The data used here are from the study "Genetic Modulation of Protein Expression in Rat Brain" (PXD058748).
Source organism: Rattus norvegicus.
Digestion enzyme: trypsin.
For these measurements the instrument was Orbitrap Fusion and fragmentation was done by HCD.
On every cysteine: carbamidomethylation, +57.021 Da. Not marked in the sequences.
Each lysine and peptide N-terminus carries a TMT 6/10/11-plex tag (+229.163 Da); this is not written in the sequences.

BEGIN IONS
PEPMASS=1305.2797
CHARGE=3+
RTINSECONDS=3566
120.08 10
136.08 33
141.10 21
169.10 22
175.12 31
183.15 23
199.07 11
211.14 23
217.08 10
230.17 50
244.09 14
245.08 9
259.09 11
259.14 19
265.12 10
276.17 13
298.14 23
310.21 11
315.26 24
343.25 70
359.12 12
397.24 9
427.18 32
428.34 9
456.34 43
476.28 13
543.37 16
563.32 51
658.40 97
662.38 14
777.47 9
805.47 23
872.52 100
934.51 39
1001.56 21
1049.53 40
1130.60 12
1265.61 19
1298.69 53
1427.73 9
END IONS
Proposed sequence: LISDFEDTDGEGGAYTDNELDEPAEEPLVSSITR
Estimated confidence: 99%
Precursor mass error: +1.5 ppm
Share of listed intensity explained: 100%
Bond coverage: 18 of 33
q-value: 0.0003
Neutral mass: 3912.817 Da
Order not fixed by the main ion series: T8-D9, G10-D21, P23-A24, P27-L28, S31-I32
Peak labels:
* 175.12 = y1
* 276.17 = y2
* 476.28 = y4
* 563.32 = y5
* 662.38 = y6
* 872.52 = y8
* 1001.56 = y9
* 1130.60 = y10
* 1298.69 = y12
* 1427.73 = y13
* 343.25 = b1
* 456.34 = b2
* 543.37 = b3
* 658.40 = b4
* 805.47 = b5
* 934.51 = b6
* 1049.53 = b7
* 1265.61 = b9
* 259.14 = y2-NH3
* 315.26 = a1
* 428.34 = a2
* 777.47 = a5
* 141.10 = int. PA-CO
* 169.10 = int. PA
* 183.15 = int. PL-CO
* 199.07 = int. DT-H2O
* 211.14 = int. PL
* 217.08 = int. DT
* 244.09 = int. NE
* 245.08 = int. ED
* 259.09 = int. EE
* 265.12 = int. YT
* 298.14 = int. EPA
* 310.21 = int. PLV
* 359.12 = int. DNE
* 397.24 = int. PLVS
* 427.18 = int. EPAE
* 120.08 = imm. F
* 136.08 = imm. Y
* 230.17 = whole tag